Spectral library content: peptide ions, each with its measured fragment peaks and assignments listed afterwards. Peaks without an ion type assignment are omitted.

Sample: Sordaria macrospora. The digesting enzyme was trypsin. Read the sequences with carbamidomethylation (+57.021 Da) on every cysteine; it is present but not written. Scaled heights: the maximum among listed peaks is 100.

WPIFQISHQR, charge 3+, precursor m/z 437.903
-----
  m/z 101.07 intensité 4 <immonium Q>
  m/z 120.08 intensité 15 <immonium F>
  m/z 159.09 intensité 67 <immonium W>
  m/z 175.12 intensité 10 <y1>
  m/z 183.15 intensité 52 <internal PI-28>
  m/z 211.14 intensité 21 <internal PI>
  m/z 276.13 intensité 14 <internal FQ>
  m/z 284.14 intensité 3 <b2>
  m/z 286.15 intensité 3 <y2-17>
  m/z 303.18 intensité 10 <y2>
  m/z 320.68 intensité 2 <y5(2+)>
  m/z 358.21 intensité 7 <internal PIF>
  m/z 375.70 intensité 4 <y6-18(2+)>
  m/z 375.88 intensité 3 <y9(3+)>
  m/z 376.19 intensité 5 <y6-17(2+)>
  m/z 389.22 intensité 4 <internal IFQ>
  m/z 397.22 intensité 3 <b3>
  m/z 440.23 intensité 16 <y3>
  m/z 486.27 intensité 9 <internal PIFQ>
  m/z 514.78 intensité 4 <y8(2+)>
  m/z 527.27 intensité 47 <y4>
  m/z 544.29 intensité 4 <b4>
  m/z 599.35 intensité 3 <internal PIFQI>
  m/z 640.35 intensité 48 <y5>
  m/z 751.39 intensité 7 <y6-17>
  m/z 768.41 intensité 33 <y6>
  m/z 898.45 intensité 7 <y7-17>
  m/z 915.48 intensité 100 <y7>
  m/z 1028.56 intensité 8 <y8>
  m/z 1125.61 intensité 24 <y9>
-----
Conf.: 0.99